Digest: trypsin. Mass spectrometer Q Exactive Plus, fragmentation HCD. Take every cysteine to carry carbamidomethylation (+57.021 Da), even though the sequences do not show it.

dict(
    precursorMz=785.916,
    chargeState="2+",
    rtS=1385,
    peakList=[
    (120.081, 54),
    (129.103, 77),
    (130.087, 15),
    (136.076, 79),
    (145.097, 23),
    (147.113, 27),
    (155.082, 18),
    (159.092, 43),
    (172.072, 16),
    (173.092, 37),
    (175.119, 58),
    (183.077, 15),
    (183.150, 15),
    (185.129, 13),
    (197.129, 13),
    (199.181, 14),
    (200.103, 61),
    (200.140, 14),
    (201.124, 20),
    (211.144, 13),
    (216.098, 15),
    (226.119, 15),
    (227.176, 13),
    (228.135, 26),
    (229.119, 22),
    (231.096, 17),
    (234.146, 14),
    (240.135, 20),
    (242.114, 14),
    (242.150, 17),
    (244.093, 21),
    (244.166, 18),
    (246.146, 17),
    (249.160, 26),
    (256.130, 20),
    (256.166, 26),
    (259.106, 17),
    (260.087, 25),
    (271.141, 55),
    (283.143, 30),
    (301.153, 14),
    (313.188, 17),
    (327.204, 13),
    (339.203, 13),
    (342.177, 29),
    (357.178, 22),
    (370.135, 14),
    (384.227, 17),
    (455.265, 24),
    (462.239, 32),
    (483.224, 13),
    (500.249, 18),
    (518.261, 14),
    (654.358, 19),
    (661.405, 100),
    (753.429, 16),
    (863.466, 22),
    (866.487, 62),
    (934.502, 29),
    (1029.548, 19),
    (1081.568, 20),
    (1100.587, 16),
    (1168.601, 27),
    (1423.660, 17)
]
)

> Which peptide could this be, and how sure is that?
AQAALQAVNSVQSGNL
Estimated probability: 0.99
Could also be: none in contention

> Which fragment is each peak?
b2-NH3 at 183.077, b2 at 200.103, y2-H2O at 228.135, y2-NH3 at 229.119, y2 at 246.146, b3 at 271.141, b4 at 342.177, b5 at 455.265, y5-H2O at 500.249, y5 at 518.261, b7 at 654.358, b8 at 753.429

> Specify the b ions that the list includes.
b2, b3, b4, b5, b7 and b8.

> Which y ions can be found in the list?
y2 and y5.

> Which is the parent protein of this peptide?
Polypyrimidine tract-binding protein 1 (PTBP1, P26599), residues 147 to 162.

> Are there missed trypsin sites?
None were missed.